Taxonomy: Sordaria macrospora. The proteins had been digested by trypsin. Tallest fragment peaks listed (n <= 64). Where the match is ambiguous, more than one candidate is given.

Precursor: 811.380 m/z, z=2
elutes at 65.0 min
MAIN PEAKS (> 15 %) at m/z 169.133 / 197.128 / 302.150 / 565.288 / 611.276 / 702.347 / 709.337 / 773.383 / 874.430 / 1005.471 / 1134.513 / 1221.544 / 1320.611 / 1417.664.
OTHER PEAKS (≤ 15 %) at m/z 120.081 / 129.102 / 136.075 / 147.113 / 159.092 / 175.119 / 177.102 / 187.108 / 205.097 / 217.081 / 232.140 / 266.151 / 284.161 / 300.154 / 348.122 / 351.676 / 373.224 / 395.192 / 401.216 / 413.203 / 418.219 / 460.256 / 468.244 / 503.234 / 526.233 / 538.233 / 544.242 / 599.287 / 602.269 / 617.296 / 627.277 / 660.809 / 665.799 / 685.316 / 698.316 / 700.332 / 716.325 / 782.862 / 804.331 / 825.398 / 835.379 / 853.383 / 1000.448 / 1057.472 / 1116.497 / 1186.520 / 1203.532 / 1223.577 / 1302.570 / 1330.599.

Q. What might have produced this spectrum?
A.
- GFPVSEMTAHFWGR - 0.99

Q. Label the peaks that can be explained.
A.
immonium F: 120.081
immonium W: 159.092
internal-PV-CO: 169.133
y1: 175.119
a2: 177.102
internal-VS: 187.108
internal-PV: 197.128
b2: 205.097
internal-SE: 217.081
y2: 232.140
internal-PVS-H2O: 266.151
internal-PVS: 284.161
b3: 302.150
internal-SEM: 348.122
a4: 373.224
b4: 401.216
internal-PVSE: 413.203
y3: 418.219
y8^2: 503.234
internal-PVSEM: 544.242
y4: 565.288
b6-H2O: 599.287
y10-H2O^2: 602.269
y10^2: 611.276
b6: 617.296
y11^2: 660.809
y5-NH3: 685.316
y12-H2O^2: 700.332
y5: 702.347
y12^2: 709.337
y6: 773.383
y7: 874.430
y8: 1005.471
b10: 1057.472
y9-H2O: 1116.497
y9: 1134.513
y10-H2O: 1203.532
y10: 1221.544
y11: 1320.611
y12: 1417.664

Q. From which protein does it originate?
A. Lincomycin-condensing protein lmbA (SMACR_04456, A0A8S8ZUP2), residues 168 to 181.

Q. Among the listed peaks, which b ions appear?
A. b2, b3, b4, b6 and b10.